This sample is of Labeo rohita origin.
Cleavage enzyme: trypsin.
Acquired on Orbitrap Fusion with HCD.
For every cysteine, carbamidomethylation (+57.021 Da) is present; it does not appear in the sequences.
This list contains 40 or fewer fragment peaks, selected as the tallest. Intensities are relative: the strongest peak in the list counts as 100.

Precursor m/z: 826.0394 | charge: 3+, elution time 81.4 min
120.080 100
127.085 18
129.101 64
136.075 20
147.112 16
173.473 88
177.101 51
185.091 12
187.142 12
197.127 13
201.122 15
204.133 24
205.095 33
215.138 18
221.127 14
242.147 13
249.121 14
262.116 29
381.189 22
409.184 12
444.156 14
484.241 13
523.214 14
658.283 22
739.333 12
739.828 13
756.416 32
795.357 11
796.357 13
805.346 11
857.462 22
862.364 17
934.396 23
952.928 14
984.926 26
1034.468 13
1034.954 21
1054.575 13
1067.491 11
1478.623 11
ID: GFGFVTFENPDDAKDALEGM[Oxidation]N[Deamidated]GK, 0.90
PTMs: oxidation on M20 and deamidation on N21 | Theoretical neutral mass: 2475.0900 Da | Matched intensity: 56% | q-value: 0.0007 | Protein: Cold-inducible RNA-binding-like protein (ROHU_023234, A0A498MX37)
Peak annotations:
  120.080 imm F
  129.101 y1-H2O
  147.112 y1
  177.101 a2
  201.122 int VT
  204.133 y2
  205.095 b2
  221.127 int TF-CO
  249.121 int TF
  262.116 b3
  381.189 a4
  409.184 b4
  523.214 y5
  739.333 y14^2
  739.828 y14^2 isotope
  934.396 y17^2
  952.928 y18-CH4SO^2
  984.926 y18^2
  1034.468 y19^2